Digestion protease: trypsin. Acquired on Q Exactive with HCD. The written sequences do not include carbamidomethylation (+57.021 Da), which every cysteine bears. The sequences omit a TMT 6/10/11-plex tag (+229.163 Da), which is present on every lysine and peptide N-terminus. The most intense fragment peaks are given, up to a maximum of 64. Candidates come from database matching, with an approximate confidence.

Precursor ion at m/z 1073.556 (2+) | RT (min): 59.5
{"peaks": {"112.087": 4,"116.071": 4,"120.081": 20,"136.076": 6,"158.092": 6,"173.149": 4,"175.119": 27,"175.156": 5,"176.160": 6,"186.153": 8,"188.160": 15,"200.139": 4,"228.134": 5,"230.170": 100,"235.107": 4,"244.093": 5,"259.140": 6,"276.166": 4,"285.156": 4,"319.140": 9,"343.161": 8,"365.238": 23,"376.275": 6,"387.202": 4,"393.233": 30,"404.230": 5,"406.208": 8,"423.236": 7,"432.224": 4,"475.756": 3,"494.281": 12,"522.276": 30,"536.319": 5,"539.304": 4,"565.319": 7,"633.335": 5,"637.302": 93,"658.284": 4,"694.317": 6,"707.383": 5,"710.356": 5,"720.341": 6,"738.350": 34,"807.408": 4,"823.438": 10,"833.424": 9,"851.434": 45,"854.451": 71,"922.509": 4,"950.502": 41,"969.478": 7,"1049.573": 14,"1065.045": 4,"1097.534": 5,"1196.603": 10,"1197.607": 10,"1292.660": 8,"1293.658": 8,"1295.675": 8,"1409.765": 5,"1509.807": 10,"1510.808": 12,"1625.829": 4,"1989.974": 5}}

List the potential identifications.
YEDTLVVQDFGNIFTR [almost certain, 99%]

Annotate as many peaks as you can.
* 175.119 = y1
* 276.166 = y2
* 423.236 = y3
* 536.319 = y4
* 707.383 = y6
* 854.451 = y7
* 969.478 = y8
* 1097.534 = y9
* 1196.603 = y10
* 1295.675 = y11
* 1509.807 = y13
* 393.233 = b1
* 522.276 = b2
* 637.302 = b3
* 738.350 = b4
* 851.434 = b5
* 950.502 = b6
* 1049.573 = b7
* 1292.660 = b9
* 158.092 = y1-NH3
* 259.140 = y2-NH3
* 406.208 = y3-NH3
* 633.335 = y5-NH3
* 720.341 = b4-H2O
* 833.424 = b5-H2O
* 365.238 = a1
* 494.281 = a2
* 710.356 = a4
* 823.438 = a5
* 922.509 = a6
* 1065.045 = p-NH3++
* 200.139 = int VQ-CO
* 228.134 = int VQ
* 244.093 = int QD
* 285.156 = int GNI
* 319.140 = int FGN
* 343.161 = int VQD
* 432.224 = int FGNI
* 112.087 = immonium R-NH3
* 120.081 = immonium F
* 136.076 = immonium Y
* 230.170 = intact tag
* 1197.607 = y10 13C
* 1293.658 = b9 13C
* 1510.808 = y13 13C

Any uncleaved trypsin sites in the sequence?
There are none.

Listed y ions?
y1, y2, y3, y4, y6, y7, y8, y9, y10, y11 and y13.

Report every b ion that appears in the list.
b1, b2, b3, b4, b5, b6, b7 and b9.